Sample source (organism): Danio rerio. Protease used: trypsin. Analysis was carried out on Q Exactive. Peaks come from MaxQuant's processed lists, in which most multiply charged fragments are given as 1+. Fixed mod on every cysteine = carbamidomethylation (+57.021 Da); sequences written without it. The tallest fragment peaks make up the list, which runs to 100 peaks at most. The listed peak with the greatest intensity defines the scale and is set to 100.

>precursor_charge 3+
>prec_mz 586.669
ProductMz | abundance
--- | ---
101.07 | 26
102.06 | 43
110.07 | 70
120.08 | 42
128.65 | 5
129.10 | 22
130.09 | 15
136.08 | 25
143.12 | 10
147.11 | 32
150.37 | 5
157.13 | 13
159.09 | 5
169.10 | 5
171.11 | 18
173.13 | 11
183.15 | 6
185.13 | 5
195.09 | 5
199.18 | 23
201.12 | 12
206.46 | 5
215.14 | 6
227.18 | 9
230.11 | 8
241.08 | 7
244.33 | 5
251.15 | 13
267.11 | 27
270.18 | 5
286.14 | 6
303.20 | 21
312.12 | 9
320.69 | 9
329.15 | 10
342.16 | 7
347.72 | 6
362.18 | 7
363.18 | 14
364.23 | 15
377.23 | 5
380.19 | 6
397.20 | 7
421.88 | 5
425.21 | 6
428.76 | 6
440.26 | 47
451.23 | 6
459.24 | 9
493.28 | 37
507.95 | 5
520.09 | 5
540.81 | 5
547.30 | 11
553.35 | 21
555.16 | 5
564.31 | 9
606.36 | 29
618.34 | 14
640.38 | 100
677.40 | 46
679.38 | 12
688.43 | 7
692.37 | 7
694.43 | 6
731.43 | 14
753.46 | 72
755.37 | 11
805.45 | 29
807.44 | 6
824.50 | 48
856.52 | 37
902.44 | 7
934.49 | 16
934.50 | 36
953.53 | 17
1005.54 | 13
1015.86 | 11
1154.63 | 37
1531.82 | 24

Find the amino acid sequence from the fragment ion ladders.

The neutral mass is 1756.985 Da for the 3+ precursor at m/z 586.669.

For the y series, read from the C-terminus and start from water plus a proton (19.018):
y1 147.11: +128.09 = K
y 303.20: +156.09 = a gap consistent with R, or G + V
y 440.26: +137.06 = H
y 553.35: +113.09 = L/I
y 640.38: +87.03 = S
y 753.46: +113.08 = L/I
y 824.50: +71.04 = A
y 953.53: +129.03 = E
y 1531.82: +578.29 = residues not identified by this step
Last y -> MH+ (whole peptide): 226.17 = tentatively L/I + L/I

b ladder, read from the N-terminal end, beginning with a proton (1.007):
b2 227.18: +226.17 = tentatively L/I + L/I
b3 364.23: +137.05 = H
b4 493.28: +129.05 = E
b5 606.36: +113.08 = L/I
b6 677.40: +71.04 = A
b7 805.45: +128.05 = Q
b8 934.50: +129.05 = E
b9 1005.54: +71.04 = A

Putting the steps together: [226.17 Da]HELAQEALSLH[156.09 Da]K. This is not a full sequence. Mass does not tell L from I, so L stands for either.

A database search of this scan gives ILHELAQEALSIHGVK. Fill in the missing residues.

Gap 226.17 -> IL (226.168)
Gap 156.09 -> GV (156.090)
Its calculated mass is 1756.984 Da, and the precursor gives 1756.985.

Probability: 99%
Annotation: 101.07 -> imm. Q, 102.06 -> imm. E, 110.07 -> imm. H, 129.10 -> y1-H2O, 130.09 -> y1-NH3, 147.11 -> y1, 157.13 -> int. LA-CO, 173.13 -> int. LS-CO, 185.13 -> int. LA, 195.09 -> int. HG, 199.18 -> a2, 201.12 -> int. LS, 227.18 -> b2, 251.15 -> int. LH, 267.11 -> int. HE, 303.20 -> y3, 320.69 -> y6(2+), 329.15 -> int. AQE, 362.18 -> int. LHE-H2O, 364.23 -> b3, 377.23 -> y7(2+), 380.19 -> int. LHE, 440.26 -> y4, 451.23 -> int. HELA, 459.24 -> b8-NH3(2+), 493.28 -> b4, 553.35 -> y5, 606.36 -> b5, 640.38 -> y6, 677.40 -> b6, 753.46 -> y7, 805.45 -> b7, 824.50 -> y8, 934.50 -> b8, 953.53 -> y9, 1005.54 -> b9, 1531.82 -> y14